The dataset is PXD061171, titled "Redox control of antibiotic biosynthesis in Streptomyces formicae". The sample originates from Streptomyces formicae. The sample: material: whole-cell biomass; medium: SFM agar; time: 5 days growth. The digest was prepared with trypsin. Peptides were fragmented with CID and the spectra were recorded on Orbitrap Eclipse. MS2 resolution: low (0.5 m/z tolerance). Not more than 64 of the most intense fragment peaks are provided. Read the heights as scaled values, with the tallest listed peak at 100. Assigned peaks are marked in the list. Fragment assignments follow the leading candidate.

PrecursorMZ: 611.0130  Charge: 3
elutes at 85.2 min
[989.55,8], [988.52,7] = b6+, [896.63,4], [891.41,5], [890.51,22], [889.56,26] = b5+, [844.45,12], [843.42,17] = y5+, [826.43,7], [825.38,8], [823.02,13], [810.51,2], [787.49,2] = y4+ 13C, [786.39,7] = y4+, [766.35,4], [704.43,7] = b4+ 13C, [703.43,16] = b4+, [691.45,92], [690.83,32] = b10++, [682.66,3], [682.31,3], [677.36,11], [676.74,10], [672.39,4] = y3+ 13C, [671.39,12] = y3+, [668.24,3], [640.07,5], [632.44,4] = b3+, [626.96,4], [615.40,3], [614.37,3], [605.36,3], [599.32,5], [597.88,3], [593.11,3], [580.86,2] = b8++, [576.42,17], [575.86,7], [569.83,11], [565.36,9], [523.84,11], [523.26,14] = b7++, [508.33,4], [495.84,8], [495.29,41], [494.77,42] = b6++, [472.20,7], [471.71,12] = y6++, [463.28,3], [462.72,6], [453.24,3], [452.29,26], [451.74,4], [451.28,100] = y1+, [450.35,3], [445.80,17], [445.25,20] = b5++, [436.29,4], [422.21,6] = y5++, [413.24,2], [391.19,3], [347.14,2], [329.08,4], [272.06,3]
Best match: (+304.21)-LDVAWVGDGYK(+304.21) (prob. 0.99)
Precursor mass error: -0.1 ppm | Intensity explained: 43% | Organism: Streptomyces formicae | Neutral mass: 1830.017 Da